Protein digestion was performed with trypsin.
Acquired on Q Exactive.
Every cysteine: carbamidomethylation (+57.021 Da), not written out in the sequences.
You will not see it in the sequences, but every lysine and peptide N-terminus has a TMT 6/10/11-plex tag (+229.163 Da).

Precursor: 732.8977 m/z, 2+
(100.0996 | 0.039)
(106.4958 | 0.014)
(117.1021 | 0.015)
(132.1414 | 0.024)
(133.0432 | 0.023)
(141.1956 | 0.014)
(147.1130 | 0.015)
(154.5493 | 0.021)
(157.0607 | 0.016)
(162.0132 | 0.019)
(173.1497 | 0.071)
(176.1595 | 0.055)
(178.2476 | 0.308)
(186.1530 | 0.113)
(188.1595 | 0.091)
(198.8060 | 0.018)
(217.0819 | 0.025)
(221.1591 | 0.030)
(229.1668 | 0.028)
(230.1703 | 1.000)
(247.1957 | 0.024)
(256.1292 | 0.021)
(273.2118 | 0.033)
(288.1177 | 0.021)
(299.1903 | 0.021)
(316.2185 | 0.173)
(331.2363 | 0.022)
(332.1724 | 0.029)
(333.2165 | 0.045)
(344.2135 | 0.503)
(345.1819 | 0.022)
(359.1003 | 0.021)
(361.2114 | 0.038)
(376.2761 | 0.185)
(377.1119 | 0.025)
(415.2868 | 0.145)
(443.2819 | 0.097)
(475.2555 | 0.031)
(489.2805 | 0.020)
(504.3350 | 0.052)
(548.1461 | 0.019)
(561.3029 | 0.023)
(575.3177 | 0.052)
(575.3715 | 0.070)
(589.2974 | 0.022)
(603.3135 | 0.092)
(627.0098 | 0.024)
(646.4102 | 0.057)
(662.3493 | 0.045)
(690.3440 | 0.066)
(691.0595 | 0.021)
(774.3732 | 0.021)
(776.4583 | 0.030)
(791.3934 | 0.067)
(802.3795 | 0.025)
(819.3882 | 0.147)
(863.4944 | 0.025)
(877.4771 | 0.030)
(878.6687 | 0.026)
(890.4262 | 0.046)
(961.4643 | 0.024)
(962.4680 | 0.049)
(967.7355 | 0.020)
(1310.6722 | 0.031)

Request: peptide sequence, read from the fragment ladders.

The neutral mass calculated from the precursor m/z 732.8977 and charge 2+ is 1463.781 Da.

y ions in order from the C-terminus, measured from water plus a proton (19.018):
y1 376.2761: +357.2583 = K(+229.16)
y2 504.3350: +128.0589 = Q
y3 575.3715: +71.0365 = A
y4 646.4102: +71.0387 = A
Between the last y ion and the whole peptide (MH+): 818.38 = residues left unassigned

Start at 1.007 (a proton) and follow the b series from the N-terminus:
b1 344.2135: +343.2062 = N with the terminal +229.16
b2 443.2819: +99.0684 = V
b3 603.3135: +160.0316 = C(+57.02)
b4 690.3440: +87.0305 = S
b5 819.3882: +129.0442 = E
b6 890.4262: +71.0380 = A
b7 961.4643: +71.0381 = A
End of the b ladder to MH+ - H2O: 485.31 = a gap consistent with K(+229.16) + Q

Sequence matched: NVCSEAAQK (theoretical mass 1463.781 Da).

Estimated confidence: high
Fragment ions: imm(C(cam)) 133.0432; intact tag 230.1703; internal-SEA 288.1177; a1 316.2185; b1 344.2135; internal-CSE-H2O 359.1003; y1 376.2761; internal-CSE 377.1119; a2 415.2868; b2 443.2819; y2 504.3350; a3 575.3177; y3 575.3715; b3 603.3135; y4 646.4102; a4 662.3493; b4 690.3440; a5 791.3934; b5 819.3882; b6 890.4262; b7 961.4643